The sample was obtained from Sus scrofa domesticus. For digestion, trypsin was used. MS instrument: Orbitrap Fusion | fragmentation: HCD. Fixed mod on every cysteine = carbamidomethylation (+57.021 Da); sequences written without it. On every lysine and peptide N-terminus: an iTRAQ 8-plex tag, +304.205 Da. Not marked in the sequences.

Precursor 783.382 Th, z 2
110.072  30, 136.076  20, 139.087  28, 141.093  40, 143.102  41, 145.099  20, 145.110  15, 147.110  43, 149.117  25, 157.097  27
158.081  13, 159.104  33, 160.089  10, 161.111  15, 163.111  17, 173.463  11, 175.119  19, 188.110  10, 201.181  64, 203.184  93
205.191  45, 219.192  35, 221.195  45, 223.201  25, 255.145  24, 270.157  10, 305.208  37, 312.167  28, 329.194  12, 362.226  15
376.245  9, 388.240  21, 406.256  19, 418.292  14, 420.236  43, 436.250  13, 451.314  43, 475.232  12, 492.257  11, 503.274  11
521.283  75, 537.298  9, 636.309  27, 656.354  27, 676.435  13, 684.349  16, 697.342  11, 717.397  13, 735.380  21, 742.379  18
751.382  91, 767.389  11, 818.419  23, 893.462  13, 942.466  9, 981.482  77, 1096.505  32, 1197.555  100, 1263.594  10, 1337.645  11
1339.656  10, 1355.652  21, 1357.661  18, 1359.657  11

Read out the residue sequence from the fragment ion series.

Since the precursor at m/z 783.382 has charge 2+, its neutral mass is 1564.749 Da.

y ladder, read from the C-terminal end, beginning with water plus a proton (19.018):
y1 175.119: +156.101 = R
y3 329.194: +154.075 = a gap consistent with G + P
y4 492.257: +163.063 = Y
y6 636.309: +144.052 = a gap consistent with G + S
y7 735.380: +99.071 = V
MH+ - last y ion: 830.38 = residues left unassigned

b ions, from the N-terminus, starting at a proton (1.007):
b1 406.256: +405.249 = T with the terminal +304.21
b2 521.283: +115.027 = D
b3 684.349: +163.066 = Y

From b 684.349, y 735.380 and the neutral mass: 147.03 = M(+15.99)

Sequence with mass gaps: TDYM[Oxidation]V[144.052 Da]Y[154.075 Da]R.

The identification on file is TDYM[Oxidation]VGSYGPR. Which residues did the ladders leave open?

Gap 144.052 -> GS (144.053)
Gap 154.075 -> GP (154.074)
Its calculated mass is 1564.750 Da, and the precursor gives 1564.749.

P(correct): 0.99
Interpreted peaks: 136.076 is imm. Y, 175.119 is y1, 255.145 is y2-NH3, 312.167 is y3-NH3, 329.194 is y3, 406.256 is b1, 475.232 is y4-NH3, 492.257 is y4, 503.274 is b2-H2O, 521.283 is b2, 636.309 is y6, 656.354 is a3, 684.349 is b3, 735.380 is y7, 751.382 is parent-CH4SO++, 767.389 is b4-CH4SO, 818.419 is y8-CH4SO, 981.482 is y9-CH4SO, 1096.505 is y10-CH4SO